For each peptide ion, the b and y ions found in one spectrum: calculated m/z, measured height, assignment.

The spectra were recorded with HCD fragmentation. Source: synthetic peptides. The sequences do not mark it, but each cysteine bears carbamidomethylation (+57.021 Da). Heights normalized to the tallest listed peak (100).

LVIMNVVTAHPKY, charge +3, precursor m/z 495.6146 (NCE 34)
182.081	65	y1
213.160	100	b2
308.166	17	y5^2+
310.176	8	y2
326.244	12	b3
407.229	74	y3
457.284	7	b4
514.780	7	y9^2+
544.288	29	y4
580.300	15	y10^2+
615.325	86	y5
652.381	15	b12^2+
670.396	6	b6
716.373	75	y6
815.441	94	y7
914.509	29	y8
1028.552	48	y9
1159.593	15	y10

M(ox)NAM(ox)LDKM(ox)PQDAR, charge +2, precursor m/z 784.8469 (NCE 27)
175.119	8	y1
246.156	100	y2
262.086	17	b2
333.123	14	b3
361.183	7	y3
480.158	11	b4
586.294	64	y5
593.242	8	b5
618.789	7	y10^2+
654.308	19	y11^2+
708.269	16	b6
733.330	23	y6
836.364	6	b7
861.425	28	y7
976.452	20	y8
983.399	13	b8
1089.536	12	y9
1236.571	6	y10
1323.538	30	b11
1394.575	4	b12

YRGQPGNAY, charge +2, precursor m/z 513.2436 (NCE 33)
182.081	60	y1
253.118	25	y2
301.656	3	b5^2+
320.172	7	b2
330.167	12	b6^2+
377.193	8	b3
387.188	23	b7^2+
422.707	40	b8^2+
505.252	100	b4
521.235	16	y5
602.305	2	b5
659.326	27	b6
773.369	76	b7
844.406	31	b8
862.417	1	y8

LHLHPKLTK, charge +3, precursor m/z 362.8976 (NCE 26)
147.113	28	y1
248.160	10	y2
251.150	100	b2
293.700	39	y5^2+
361.245	13	y3
364.234	18	b3
418.771	14	y7^2+
487.301	42	y8^2+
489.340	9	y4
501.293	4	b4
586.392	44	y5
723.451	13	y6
836.535	3	y7

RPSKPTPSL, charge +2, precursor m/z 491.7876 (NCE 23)
316.187	100	y3
382.724	15	b7^2+
417.234	40	y4
426.240	39	b8^2+
469.288	23	b4
514.287	13	y5
667.389	67	b6
826.467	21	y8

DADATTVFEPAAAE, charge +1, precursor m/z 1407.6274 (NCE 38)
148.060	17	y1
187.071	48	b2
219.098	16	y2
290.135	8	y3
302.098	100	b3
361.172	5	y4
373.135	54	b4
458.225	29	y5
474.183	13	b5
575.231	4	b6
587.267	1	y6
674.299	1	b7

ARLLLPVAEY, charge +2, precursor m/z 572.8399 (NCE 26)
182.081	40	y1
228.146	1	b2
284.202	1	b5^2+
311.124	13	y2
332.729	26	b6^2+
341.230	1	b3
382.161	12	y3
382.263	13	b7^2+
417.782	32	b8^2+
454.314	8	b4
481.229	1	y4
482.303	19	b9^2+
567.398	70	b5
578.282	33	y5
664.450	2	b6
691.366	4	y6
763.519	75	b7
834.556	100	b8
963.599	63	b9

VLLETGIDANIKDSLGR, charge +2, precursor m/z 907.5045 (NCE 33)
175.119	36	y1
213.160	100	b2
232.140	19	y2
326.244	18	b3
432.257	66	y4
547.283	20	y5
675.378	27	y6
680.365	37	y13^2+
801.428	19	y15^2+
902.505	13	y8
973.543	61	y9
1088.569	98	y10
1201.654	28	y11
1258.675	90	y12
1359.723	84	y13
1488.765	30	y14

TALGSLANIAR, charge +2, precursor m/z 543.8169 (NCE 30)
173.092	61	b2
175.119	9	y1
246.156	6	y2
286.176	12	b3
343.198	3	b4
359.240	3	y3
372.722	2	y7^2+
430.230	3	b5
457.775	9	y9^2+
473.283	16	y4
493.293	4	y10^2+
543.314	33	b6
544.320	80	y5
657.404	19	y6
728.394	3	b8
744.436	28	y7
801.458	100	y8
914.542	47	y9
985.579	2	y10

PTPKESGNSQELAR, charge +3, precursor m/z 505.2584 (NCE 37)
175.119	44	y1
180.124	1	y3^2+
199.108	58	b2
246.156	33	y2
320.669	1	b6^2+
359.240	60	y3
481.239	1	y9^2+
488.283	100	y4
553.298	2	b5
578.267	1	b11^2+
609.807	33	y11^2+
616.341	39	y5
640.330	2	b6
658.334	41	y12^2+
670.328	1	b13^2+
697.352	5	b7
703.373	43	y6
708.857	5	y13^2+
817.416	9	y7
874.438	21	y8
898.427	4	b9
961.470	57	y9
1090.512	63	y10
1218.607	10	y11